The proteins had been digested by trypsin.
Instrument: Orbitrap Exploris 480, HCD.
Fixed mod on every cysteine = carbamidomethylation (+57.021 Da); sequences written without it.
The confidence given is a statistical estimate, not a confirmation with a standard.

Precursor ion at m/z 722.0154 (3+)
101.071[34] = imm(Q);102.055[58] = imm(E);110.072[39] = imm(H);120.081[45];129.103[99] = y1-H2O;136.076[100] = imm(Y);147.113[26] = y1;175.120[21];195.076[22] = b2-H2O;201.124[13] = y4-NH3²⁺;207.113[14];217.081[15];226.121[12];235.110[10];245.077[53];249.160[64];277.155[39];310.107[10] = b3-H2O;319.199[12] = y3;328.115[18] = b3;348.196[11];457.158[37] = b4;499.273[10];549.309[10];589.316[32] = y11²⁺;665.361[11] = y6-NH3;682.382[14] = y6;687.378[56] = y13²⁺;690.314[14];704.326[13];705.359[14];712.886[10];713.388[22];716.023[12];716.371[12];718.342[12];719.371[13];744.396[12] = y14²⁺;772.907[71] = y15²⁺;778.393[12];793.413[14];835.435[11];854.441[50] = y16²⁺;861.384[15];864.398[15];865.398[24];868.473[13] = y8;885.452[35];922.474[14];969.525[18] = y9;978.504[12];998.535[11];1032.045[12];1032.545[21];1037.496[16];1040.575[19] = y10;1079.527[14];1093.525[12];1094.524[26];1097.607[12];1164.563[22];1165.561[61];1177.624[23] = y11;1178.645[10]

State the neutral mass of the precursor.
2163.024 Da = 3 × (m/z − 1.00728).

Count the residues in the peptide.
20 amino acid residues.

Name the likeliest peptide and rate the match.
{"[Gln->pyro-Glu]-QTDEYGNPVHATSVTYVATK": "confident, 99%"}